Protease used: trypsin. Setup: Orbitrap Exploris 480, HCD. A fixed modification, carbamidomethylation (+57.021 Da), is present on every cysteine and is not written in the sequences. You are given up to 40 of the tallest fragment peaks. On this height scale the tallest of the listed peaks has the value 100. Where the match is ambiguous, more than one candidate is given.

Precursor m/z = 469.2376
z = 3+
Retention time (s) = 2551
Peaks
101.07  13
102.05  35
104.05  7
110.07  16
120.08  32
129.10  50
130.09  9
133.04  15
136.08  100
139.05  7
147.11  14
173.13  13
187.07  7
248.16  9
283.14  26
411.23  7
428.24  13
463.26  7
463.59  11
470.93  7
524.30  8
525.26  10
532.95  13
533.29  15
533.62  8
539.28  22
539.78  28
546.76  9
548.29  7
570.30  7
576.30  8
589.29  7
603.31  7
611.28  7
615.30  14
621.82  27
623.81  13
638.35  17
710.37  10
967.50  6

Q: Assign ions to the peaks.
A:
147.11  y1
248.16  y2
411.23  y3
524.30  y4
710.37  y6
967.50  y8
548.29  y9^2+
621.82  y10^2+
129.10  y1-18
130.09  y1-17
539.28  y9-18^2+
539.78  y9-17^2+
283.14  a2
187.07  int. GE
101.07  imm. Q
102.05  imm. E
120.08  imm. F
136.08  imm. Y

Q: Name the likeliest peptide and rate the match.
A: YFQEKGEIYTK - high

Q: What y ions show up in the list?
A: y1, y2, y3, y4, y6, y8, y9 and y10.

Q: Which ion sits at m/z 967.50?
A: Ion y8 is the peak at m/z 967.50: the last 8 residues (EKGEIYTK), charge 1+.

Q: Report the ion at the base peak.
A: That peak, m/z 136.08, is imm. Y: the immonium ion of tyrosine.

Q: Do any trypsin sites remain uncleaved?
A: Yes, 1: after K5.